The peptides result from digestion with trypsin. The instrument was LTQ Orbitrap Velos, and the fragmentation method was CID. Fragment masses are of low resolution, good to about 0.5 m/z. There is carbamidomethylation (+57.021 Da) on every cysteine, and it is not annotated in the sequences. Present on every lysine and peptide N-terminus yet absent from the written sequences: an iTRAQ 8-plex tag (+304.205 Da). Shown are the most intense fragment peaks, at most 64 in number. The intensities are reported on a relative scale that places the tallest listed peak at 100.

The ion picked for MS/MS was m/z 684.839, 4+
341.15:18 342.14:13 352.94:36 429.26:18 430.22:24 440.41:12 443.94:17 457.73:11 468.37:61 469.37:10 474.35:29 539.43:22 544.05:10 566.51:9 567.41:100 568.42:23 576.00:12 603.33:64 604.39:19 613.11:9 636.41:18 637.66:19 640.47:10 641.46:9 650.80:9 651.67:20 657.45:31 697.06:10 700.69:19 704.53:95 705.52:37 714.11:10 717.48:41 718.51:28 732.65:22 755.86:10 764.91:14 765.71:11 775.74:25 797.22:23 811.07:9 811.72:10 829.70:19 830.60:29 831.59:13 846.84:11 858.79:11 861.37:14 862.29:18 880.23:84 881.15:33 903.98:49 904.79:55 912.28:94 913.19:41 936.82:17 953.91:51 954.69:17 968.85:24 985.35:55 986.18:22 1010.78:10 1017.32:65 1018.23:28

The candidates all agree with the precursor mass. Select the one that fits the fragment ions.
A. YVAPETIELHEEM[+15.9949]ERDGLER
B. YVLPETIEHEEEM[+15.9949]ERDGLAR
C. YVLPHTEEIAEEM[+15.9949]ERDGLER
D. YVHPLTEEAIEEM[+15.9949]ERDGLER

YVHPLTEEAIEEM[+15.9949]ERDGLER, labeled D. b and y ions matched: 12 for A, 4 for B, 14 for C and 19 for D.

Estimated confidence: 0.99
Peaks accounted for: b3(2+) 352.94; a1 440.41; b1 468.37; b1 13C 469.37; y4 474.35; a2 539.43; b2 567.41; b2 13C 568.42; y9(2+) 576.00; b8(2+) 637.66; y10(2+) 640.47; y11(2+) 697.06; b3 704.53; b3 13C 705.52; y12(2+) 732.65; y13(2+) 797.22; b12(2+) 858.79; y14(2+) 861.37; y15(2+) 912.28; y16(2+) 968.85; y17(2+) 1017.32